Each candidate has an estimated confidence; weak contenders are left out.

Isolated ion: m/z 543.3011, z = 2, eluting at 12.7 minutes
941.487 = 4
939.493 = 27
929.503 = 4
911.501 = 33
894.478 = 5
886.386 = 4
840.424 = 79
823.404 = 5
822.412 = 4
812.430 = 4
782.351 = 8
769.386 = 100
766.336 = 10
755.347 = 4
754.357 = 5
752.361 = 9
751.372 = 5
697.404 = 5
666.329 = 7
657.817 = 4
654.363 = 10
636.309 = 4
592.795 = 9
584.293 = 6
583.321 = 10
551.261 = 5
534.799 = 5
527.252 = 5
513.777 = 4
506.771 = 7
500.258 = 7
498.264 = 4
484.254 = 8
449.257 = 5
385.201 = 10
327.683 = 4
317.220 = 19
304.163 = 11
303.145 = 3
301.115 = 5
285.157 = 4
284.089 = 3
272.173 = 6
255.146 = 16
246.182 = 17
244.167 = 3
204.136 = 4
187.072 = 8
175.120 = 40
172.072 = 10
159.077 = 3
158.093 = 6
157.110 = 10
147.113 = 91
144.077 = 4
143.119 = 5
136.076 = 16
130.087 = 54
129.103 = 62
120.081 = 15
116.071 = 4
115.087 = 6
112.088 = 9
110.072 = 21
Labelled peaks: 147.113: y1 | 246.182: y2 | 317.220: y3 | 929.503: y9 | 484.254: b4 | 583.321: b5 | 654.363: b6 | 327.683: b6^2 | 769.386: b7 | 385.201: b7^2 | 840.424: b8 | 939.493: b9 | 129.103: y1-18 | 130.087: y1-17 | 751.372: b7-18 | 752.361: b7-17 | 822.412: b8-18 | 823.404: b8-17 | 812.430: a8 | 911.501: a9 | 159.077: internal-AD-28 | 187.072: internal-AD | 112.088: R-17 immonium
Proposed sequence: RPTEVADAVK (confidence 0.99)
Modifications: none; Chemical formula: C46H80N14O16; Bonds covered: 7 of 9; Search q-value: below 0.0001; Residues whose order the peaks leave open: P2-E4

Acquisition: The peptides come from proteins digested with trypsin. Which fragmentation method? HCD.